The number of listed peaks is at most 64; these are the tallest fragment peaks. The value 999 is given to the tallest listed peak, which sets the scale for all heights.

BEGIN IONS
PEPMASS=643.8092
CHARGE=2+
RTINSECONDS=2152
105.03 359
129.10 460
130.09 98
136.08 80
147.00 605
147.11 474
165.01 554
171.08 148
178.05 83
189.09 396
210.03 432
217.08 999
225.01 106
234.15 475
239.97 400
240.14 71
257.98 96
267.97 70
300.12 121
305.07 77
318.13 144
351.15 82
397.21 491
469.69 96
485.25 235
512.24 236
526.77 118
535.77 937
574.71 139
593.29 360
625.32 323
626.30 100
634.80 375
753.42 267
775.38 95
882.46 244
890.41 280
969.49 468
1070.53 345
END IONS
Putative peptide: TDTSEKIDYSK
Confidence: very high
PTMs: none
Chemical formula: C54H87N13O23
Precursor error: +0.1 ppm
Bond coverage: 10 of 10
Peak annotations: 129.10 [y1-H2O], 130.09 [y1-NH3], 136.08 [immonium Y], 147.11 [y1], 189.09 [a2], 217.08 [b2], 234.15 [y2], 300.12 [b3-H2O], 318.13 [b3], 397.21 [y3], 485.25 [y8++], 512.24 [y4], 526.77 [y9-H2O++], 535.77 [y9++], 593.29 [y10++], 625.32 [y5], 634.80 [parent-H2O++], 753.42 [y6], 775.38 [b7], 882.46 [y7], 890.41 [b8], 969.49 [y8], 1070.53 [y9]

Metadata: Peptides were produced with trypsin as the protease. Spectra from Q Exactive.